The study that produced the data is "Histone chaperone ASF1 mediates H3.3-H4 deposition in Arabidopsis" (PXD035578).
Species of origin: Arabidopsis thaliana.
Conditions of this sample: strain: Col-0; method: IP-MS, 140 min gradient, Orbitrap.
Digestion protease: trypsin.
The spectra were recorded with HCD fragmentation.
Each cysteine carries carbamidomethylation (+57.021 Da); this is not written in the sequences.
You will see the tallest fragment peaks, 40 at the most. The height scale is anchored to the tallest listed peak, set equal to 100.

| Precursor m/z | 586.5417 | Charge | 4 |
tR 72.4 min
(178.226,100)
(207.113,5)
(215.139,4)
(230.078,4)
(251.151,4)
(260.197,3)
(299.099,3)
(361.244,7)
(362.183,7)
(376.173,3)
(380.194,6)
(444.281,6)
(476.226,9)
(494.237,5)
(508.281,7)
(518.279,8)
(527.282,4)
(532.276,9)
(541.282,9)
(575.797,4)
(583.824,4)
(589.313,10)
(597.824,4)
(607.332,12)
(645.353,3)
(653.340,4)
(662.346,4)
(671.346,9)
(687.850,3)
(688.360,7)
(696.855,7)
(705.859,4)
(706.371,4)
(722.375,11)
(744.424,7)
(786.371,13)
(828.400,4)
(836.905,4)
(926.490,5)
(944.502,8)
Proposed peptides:
* ELHNLVTHHIESFDYM[Oxidation]TLK (prob. 99%)
Mods: oxidation on M16
Share of listed intensity explained: 50%
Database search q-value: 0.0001
Measured neutral mass: 2342.138 Da
Annotation: 786.371 -> y6, 722.375 -> y6-CH4SO, 589.313 -> b5-H2O, 541.282 -> b9++, 671.346 -> y5, 476.226 -> b4-H2O, 532.276 -> b9-H2O++, 944.502 -> b8, 362.183 -> b3-H2O, 696.855 -> b12-H2O++, 361.244 -> y3, 508.281 -> y4, 380.194 -> b3, 444.281 -> y4-CH4SO, 926.490 -> b8-H2O, 494.237 -> b4, 828.400 -> b14-NH3++, 215.139 -> a2, 251.151 -> int. LH, 836.905 -> b14++, 653.340 -> y5-H2O, 662.346 -> b11++, 705.859 -> b12++, 597.824 -> b10++, 260.197 -> y2, 376.173 -> int. THH